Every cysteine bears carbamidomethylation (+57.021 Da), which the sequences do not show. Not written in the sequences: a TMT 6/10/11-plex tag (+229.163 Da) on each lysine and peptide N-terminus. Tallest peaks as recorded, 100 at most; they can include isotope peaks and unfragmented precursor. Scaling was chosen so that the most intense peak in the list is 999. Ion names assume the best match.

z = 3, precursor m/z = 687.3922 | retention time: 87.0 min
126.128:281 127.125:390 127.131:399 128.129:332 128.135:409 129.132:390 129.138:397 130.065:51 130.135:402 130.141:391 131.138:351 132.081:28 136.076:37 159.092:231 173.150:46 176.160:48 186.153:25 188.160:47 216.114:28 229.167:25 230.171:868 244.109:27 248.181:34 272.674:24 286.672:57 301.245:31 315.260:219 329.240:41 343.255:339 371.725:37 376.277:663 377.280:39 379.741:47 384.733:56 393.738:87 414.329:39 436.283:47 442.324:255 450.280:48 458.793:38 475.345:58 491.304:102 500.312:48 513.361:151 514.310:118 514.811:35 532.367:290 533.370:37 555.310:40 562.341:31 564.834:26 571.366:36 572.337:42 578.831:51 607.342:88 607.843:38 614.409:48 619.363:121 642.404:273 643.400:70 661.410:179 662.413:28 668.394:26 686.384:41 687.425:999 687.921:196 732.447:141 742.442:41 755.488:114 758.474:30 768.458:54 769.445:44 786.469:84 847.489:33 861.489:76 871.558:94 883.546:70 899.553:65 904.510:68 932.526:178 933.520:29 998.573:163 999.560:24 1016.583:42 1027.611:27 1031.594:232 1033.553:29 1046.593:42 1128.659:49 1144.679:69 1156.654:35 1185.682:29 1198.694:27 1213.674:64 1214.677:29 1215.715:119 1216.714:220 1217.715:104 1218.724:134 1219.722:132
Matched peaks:
m/z 376.277: y1
m/z 475.345: y2
m/z 532.367: y3
m/z 661.410: y4
m/z 847.489: y5
m/z 904.510: y6
m/z 1033.553: y7
m/z 572.337: b3
m/z 286.672: b3++
m/z 786.469: b5
m/z 393.738: b5++
m/z 899.553: b6
m/z 450.280: b6++
m/z 1027.611: b7
m/z 514.310: b7++
m/z 1156.654: b8
m/z 578.831: b8++
m/z 1213.674: b9
m/z 607.342: b9++
m/z 643.400: y4-H2O
m/z 555.310: b3-NH3
m/z 668.394: b4-NH3
m/z 768.458: b5-H2O
m/z 769.445: b5-NH3
m/z 384.733: b5-H2O++
m/z 758.474: a5
m/z 871.558: a6
m/z 1128.659: a8
m/z 1185.682: a9
m/z 159.092: imm. W
m/z 230.171: whole tag
m/z 126.128: reporter ion
m/z 127.125: reporter ion
m/z 127.131: reporter ion
m/z 128.129: reporter ion
m/z 128.135: reporter ion
m/z 129.132: reporter ion
m/z 129.138: reporter ion
m/z 130.135: reporter ion
m/z 130.141: reporter ion
m/z 131.138: reporter ion
m/z 377.280: y1 isotope
m/z 514.811: b7++ isotope
m/z 533.370: y3 isotope
m/z 607.843: b9++ isotope
m/z 662.413: y4 isotope
m/z 1214.677: b9 isotope
Top hit: RGEITIQEGWEGVK
Confidence in the match: 99%
Next best: n/a
Mods: only the fixed ones; Calculated monoisotopic mass: 2059.1468 Da; Backbone bonds with an ion: 10 of 13; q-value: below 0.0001; Source protein: Ras-related protein Rab-39B (Rab39b, Q8BHC1); Residues: 177-190; Taxon: Mus musculus; Precursor neutral mass: 2059.155 Da; Order not shown by the fragments: R1-E3, I4-T5
Probably co-isolated: IVAELQDK (2+), giving b2 442.324, y2 491.304, b3 513.361, y3 619.363, b4 642.404, y4 732.447, b5 755.488, y5 861.489, b6 883.546, y6 932.526, b7 998.573, y7 1031.594

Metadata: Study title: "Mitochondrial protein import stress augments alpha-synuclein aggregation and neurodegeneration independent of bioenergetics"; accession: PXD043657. Species: Mus musculus. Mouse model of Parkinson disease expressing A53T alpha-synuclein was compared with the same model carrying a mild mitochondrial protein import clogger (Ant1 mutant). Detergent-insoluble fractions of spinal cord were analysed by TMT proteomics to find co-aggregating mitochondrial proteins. Experimental condition: material: spinal cord, Triton X-100 insoluble fraction; extract: 0.5% Triton X-100 insoluble fraction. Protein cleavage by trypsin. These spectra were measured on Orbitrap Fusion Lumos.